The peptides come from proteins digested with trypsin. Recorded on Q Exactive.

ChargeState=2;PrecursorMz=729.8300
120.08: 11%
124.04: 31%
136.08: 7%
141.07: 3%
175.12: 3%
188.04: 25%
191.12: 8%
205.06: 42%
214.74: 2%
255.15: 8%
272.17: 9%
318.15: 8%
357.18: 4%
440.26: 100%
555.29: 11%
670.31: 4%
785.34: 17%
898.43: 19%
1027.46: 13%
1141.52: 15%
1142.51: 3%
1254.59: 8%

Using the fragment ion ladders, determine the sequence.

The precursor appears at m/z 729.8300 with charge 2+; its neutral mass is 1457.645 Da.

Reading the y ions from the C-terminus, with water plus a proton (19.018) as the start:
y1 175.12: +156.10 = R
y2 272.17: +97.05 = P
y4 440.26: +168.09 = a gap that may be A + P (this step gives no order)
y5 555.29: +115.03 = D
y6 670.31: +115.02 = D
y7 785.34: +115.03 = D
y8 898.43: +113.09 = L/I
y9 1027.46: +129.03 = E
y10 1141.52: +114.06 = N
y11 1254.59: +113.07 = L/I
Mass difference, last y ion to MH+: 204.06 = a gap that may be C + T, or G + M(+15.99) (this step gives no order)

The b ions, taken from the N-terminus, build up from a proton (1.007):
b2 205.06: +204.05 = a gap that may be C + T, or G + M(+15.99) (this step gives no order)
b3 318.15: +113.09 = L/I

Result: <204.05>LNELDDD<168.09>PR, incomplete where a mass is shown. Read L as L or I.

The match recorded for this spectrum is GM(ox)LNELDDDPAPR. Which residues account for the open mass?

Gap 204.05 -> GM(ox) (204.057)
Gap 168.09 -> PA (168.090)
Whole peptide: calculated 1457.646 Da, measured 1457.645.

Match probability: 99%
Explained peaks:
| m/z | ion |
|---|---|
| 141.07 | b2-CH4SO |
| 175.12 | y1 |
| 205.06 | b2 |
| 255.15 | y2-NH3 |
| 272.17 | y2 |
| 318.15 | b3 |
| 357.18 | internal LNE |
| 440.26 | y4 |
| 555.29 | y5 |
| 670.31 | y6 |
| 785.34 | y7 |
| 898.43 | y8 |
| 1027.46 | y9 |
| 1141.52 | y10 |
| 1254.59 | y11 |